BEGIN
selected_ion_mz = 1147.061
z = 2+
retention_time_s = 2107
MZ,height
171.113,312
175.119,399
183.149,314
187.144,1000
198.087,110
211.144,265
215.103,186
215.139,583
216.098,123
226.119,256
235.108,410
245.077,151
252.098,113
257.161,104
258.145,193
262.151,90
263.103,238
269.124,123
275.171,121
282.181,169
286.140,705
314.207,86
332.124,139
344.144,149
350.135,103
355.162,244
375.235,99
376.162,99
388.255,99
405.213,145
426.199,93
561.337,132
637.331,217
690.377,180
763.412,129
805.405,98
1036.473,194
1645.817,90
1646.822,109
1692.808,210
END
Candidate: AVDFSQPQEAETQVNNFIQK
Confidence: 90%
Modified residues: none; Calculated monoisotopic mass: 2292.1022 Da; Intensity explained: 32%; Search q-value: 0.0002; Order not fixed by the main ion series: A1-V2, F4-Q6, P7-V14, N15-F17, Q19-K20
What each peak is:
286.14 b3
171.11 b2
355.16 internal-PQE
637.33 y11-H2O^2
258.15 a3
332.12 internal-DFS-H2O
763.41 y6
275.17 y2
1646.82 y14 isotope
257.16 y2-H2O
350.14 internal-DFS
388.26 y3
376.16 internal-NNF
426.20 internal-PQEA
1645.82 y14

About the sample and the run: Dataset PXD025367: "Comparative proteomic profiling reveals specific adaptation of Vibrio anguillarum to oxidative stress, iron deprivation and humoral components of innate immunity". Recorded for this sample: organism: Vibrio anguillarum. Enzymatic digestion was performed using trypsin. Spectra from Q Exactive, fragmentation method HCD.